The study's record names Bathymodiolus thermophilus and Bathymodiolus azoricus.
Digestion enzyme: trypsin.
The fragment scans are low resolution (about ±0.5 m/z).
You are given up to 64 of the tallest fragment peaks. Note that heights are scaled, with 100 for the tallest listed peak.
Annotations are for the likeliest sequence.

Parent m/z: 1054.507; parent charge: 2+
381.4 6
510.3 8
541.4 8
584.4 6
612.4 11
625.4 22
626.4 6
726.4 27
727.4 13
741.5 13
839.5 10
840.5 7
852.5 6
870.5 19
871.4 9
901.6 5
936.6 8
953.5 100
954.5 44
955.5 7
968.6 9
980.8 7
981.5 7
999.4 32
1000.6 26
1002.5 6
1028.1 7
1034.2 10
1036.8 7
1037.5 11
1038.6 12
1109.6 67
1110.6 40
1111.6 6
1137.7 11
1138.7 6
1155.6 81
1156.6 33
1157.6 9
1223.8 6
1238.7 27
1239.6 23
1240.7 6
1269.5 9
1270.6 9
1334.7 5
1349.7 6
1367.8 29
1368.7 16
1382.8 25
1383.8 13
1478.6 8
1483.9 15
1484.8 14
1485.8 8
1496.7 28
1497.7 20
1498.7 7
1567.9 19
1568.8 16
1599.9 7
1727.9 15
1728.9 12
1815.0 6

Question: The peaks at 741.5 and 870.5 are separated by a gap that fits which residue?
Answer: The two peaks differ by 129.0; this matches glutamate (E), residue mass 129.0.

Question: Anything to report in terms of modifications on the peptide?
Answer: None.

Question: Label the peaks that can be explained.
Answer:
381.4,y3 +SFK
510.3,y4 +E
625.4,y5 +D
726.4,y6 +T
839.5,y7 +L
953.5,y8 +N
1109.6,y10 +GV
1238.7,y11 +E
1367.8,y12 +E
1496.7,y13 +E
1567.9,y14 +A
541.4,b6
612.4,b7 +A
741.5,b8 +E
870.5,b9 +E
999.4,b10 +E
1155.6,b12 +GV
1382.8,b14 +NL
1483.9,b15 +T
1727.9,b17 +DE
1815.0,b18 +S
936.6,y8-NH3
1349.7,y12-H2O
1478.6,y13-H2O
852.5,b9-H2O
981.5,b10-H2O
1038.6,b11-H2O
1137.7,b12-H2O
584.4,a7
626.4,y5 isotope
727.4,y6 isotope
840.5,y7 isotope
871.4,b9 isotope
954.5,y8 isotope
1000.6,b10 isotope
1110.6,y10 isotope
1138.7,b12-H2O isotope
1156.6,b12 isotope
1239.6,y11 isotope
1368.7,y12 isotope
1383.8,b14 isotope
1484.8,b15 isotope
1497.7,y13 isotope
1568.8,y14 isotope
1728.9,b17 isotope

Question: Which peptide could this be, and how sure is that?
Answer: GVAAELAEEEGVNLTDESFK
ID confidence: 0.99